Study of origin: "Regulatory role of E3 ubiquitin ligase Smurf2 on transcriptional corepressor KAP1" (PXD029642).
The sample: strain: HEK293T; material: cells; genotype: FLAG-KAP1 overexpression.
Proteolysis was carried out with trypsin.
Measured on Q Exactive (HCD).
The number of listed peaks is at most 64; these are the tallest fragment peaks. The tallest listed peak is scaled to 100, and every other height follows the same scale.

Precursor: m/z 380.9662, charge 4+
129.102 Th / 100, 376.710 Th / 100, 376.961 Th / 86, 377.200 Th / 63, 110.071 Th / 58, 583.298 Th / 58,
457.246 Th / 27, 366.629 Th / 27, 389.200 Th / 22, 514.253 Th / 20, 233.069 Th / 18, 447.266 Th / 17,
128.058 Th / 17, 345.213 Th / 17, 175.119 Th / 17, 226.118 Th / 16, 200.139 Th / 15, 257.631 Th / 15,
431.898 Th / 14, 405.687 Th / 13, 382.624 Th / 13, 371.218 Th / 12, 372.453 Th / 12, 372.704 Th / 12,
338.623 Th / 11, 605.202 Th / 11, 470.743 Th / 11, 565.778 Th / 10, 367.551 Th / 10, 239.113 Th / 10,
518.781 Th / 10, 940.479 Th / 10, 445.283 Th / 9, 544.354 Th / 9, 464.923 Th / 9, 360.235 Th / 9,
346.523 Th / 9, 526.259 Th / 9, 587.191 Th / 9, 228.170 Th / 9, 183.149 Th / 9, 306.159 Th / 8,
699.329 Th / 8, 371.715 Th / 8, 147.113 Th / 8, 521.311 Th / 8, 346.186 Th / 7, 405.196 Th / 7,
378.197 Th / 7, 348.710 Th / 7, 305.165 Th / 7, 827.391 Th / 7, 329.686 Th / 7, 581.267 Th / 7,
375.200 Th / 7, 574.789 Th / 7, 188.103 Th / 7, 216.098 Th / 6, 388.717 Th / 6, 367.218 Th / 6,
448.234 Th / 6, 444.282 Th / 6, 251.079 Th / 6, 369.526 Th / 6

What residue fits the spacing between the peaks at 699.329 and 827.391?
Subtraction gives 128.062, which matches the residue mass of glutamine (Q) (128.059).

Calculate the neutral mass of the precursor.
Taking the proton mass 1.00728 off the m/z and then multiplying by 4 gives 1519.836 Da.

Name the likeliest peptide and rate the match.
KVKPQLQNAHAMR [99%]

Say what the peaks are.
110.071,immonium H
175.119,y1
226.118,int(PQ)
228.170,b2
257.631,y4++
306.159,y2
376.710,precursor-NH3++++
376.961,precursor-NH3++++ 13C
377.200,y3
389.200,y10+++
405.687,y7-NH3++
431.898,y11+++
464.923,y12+++
470.743,y8++
514.253,y4
526.259,y9-NH3++
574.789,y10-NH3++
583.298,y10++
699.329,y6
827.391,y7
940.479,y8